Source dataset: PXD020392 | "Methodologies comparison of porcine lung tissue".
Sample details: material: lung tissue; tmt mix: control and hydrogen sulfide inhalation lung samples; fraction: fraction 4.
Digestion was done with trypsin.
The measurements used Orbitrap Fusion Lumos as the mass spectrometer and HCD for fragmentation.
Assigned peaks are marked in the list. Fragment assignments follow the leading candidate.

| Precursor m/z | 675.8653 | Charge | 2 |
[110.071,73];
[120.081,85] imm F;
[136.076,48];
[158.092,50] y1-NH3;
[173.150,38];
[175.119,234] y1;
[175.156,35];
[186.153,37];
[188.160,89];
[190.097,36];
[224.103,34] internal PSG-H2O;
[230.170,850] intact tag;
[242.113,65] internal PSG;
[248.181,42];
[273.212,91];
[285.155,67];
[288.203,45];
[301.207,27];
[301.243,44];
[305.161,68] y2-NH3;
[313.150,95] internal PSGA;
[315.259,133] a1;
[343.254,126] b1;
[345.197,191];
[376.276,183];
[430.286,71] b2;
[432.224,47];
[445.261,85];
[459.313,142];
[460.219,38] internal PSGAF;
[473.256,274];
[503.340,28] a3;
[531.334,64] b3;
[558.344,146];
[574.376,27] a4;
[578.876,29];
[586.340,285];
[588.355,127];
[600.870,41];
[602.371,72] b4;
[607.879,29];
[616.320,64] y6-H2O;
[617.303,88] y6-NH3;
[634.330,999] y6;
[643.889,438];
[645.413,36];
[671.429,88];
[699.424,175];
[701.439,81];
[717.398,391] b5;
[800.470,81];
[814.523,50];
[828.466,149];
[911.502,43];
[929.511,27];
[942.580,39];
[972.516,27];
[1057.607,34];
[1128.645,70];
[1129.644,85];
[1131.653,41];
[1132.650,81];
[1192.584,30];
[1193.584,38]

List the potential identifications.
(tmt)-ISTADPSGAFR (99%)

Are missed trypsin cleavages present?
No.

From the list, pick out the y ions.
y1 and y6.

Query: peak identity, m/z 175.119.
The peak at m/z 175.119 is the ion y1, which here means the last residue (R), charge 1+.

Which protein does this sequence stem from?
Laminin subunit beta-3 (A0A4X1THV0), residues 707 to 717; the same sequence is also encoded elsewhere (other genes: 16).